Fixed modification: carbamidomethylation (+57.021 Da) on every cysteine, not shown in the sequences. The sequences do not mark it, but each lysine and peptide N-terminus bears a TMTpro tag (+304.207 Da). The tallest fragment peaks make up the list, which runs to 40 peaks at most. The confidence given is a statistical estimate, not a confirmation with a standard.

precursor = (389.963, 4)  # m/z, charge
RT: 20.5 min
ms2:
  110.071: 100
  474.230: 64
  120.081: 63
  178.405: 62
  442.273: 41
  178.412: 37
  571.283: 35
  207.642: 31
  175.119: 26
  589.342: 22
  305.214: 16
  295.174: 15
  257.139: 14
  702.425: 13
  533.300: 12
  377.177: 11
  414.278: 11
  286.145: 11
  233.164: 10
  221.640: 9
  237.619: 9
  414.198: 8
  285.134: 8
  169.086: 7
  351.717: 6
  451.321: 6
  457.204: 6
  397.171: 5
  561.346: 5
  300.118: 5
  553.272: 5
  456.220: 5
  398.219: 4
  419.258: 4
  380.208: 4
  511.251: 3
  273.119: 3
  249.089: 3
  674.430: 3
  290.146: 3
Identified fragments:
110.071: immonium H
120.081: immonium F
175.119: y1
221.640: b1^2
237.619: y4^2
257.139: FH-28 internal
273.119: y2-17
285.134: FH internal
286.145: y5^2
290.146: y2
295.174: b2^2
300.118: PSD internal
305.214: tag ion
351.717: b3^2
377.177: y3
397.171: PPSD internal
398.219: LFH internal
414.278: a1
442.273: b1
456.220: y4-18
457.204: y4-17
474.230: y4
533.300: b6-18^2
553.272: y5-18
561.346: a2
571.283: y5
589.342: b2
674.430: a3
702.425: b3
Proposed sequence: HFLFHPPSDR
Confidence in the match: confident, 99%
Modifications: only the fixed ones; Molecular formula: C67[13C]7H106N18[15N]2O17; Bonds covered: 8 of 9; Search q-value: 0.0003; Observed mass: 1555.823 Da

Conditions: Species of origin: Homo sapiens. The sample: strain: HCT116; material: cell lysate; extract: soluble fraction after 48-58 °C heat gradient; multiplexed treatments: water control, O-acetyl-ADP-ribose, ADP-ribose, nicotinamide, NAD, AMP (1 mM each). enzyme=trypsin. These are HCD spectra acquired on Orbitrap Fusion Lumos.